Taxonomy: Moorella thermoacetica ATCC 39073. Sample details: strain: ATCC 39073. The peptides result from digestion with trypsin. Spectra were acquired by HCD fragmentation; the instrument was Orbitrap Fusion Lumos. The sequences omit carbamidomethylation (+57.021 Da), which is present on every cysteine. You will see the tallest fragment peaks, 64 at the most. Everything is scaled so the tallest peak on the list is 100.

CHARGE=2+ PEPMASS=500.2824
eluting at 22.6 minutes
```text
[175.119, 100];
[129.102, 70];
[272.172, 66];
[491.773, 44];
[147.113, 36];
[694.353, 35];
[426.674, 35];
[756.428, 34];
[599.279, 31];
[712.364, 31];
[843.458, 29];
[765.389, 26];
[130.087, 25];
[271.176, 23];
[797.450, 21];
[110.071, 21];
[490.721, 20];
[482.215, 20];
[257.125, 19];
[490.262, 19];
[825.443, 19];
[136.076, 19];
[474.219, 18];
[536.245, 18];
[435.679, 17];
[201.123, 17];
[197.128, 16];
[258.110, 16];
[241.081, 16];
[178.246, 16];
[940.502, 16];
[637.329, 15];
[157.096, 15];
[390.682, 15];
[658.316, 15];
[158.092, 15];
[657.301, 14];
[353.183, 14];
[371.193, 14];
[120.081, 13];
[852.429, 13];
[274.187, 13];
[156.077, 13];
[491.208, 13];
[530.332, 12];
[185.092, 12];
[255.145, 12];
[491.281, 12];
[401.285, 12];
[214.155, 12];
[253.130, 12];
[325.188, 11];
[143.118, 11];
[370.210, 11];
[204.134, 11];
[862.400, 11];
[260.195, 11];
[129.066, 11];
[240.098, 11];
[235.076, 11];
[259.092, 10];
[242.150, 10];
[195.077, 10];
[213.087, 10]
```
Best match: RSPEELIR (confident, 99%)
Modified residues: none
Error: -0.6 ppm
Matched intensity: 32%
Backbone bonds with an ion: 6 of 7
Source protein: Xylose isomerase (Moth_2026, Q2RGW7)
Protein positions: 11-18
Taxon: Moorella thermoacetica
Measured neutral mass: 998.550 Da
Marked peaks: 175.12 is y1 | 491.77 is precursor-17^2 | 694.35 is b6-18 | 756.43 is y6 | 599.28 is b5 | 712.36 is b6 | 843.46 is y7 | 271.18 is y2-17 | 797.45 is a7 | 825.44 is b7 | 158.09 is y1-17 | 530.33 is y4 | 491.28 is precursor-18^2 | 401.29 is y3